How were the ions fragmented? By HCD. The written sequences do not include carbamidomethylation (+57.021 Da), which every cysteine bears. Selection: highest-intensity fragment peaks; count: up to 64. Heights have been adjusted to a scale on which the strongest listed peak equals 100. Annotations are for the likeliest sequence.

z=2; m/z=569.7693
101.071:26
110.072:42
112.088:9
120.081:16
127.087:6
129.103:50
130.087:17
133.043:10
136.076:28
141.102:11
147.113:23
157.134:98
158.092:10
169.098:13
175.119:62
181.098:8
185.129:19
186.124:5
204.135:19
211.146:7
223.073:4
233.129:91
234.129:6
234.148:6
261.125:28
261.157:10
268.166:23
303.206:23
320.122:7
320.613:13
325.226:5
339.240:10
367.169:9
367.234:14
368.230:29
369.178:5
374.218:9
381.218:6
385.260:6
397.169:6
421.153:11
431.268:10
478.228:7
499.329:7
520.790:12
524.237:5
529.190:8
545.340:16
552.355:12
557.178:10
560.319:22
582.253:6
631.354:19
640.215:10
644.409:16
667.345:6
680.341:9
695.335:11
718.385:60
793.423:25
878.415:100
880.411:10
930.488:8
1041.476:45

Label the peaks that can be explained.
175.119 y1 +R, 374.218 y4 +AGA, 560.319 y6 +SV, 631.354 y7 +A, 718.385 y8 +S, 878.415 y9 +C, 1041.476 y10 +Y, 261.125 b2 +PY, 421.153 b3 +C, 158.092 y1-NH3, 233.129 a2, 112.088 imm(R-NH3), 133.043 imm(C(cam)), 136.076 imm(Y)

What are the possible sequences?
PYCSASVAGAR
Confidence: near certain

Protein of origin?
Rhophilin-2 (RHPN2, Q8IUC4), residues 543 to 553.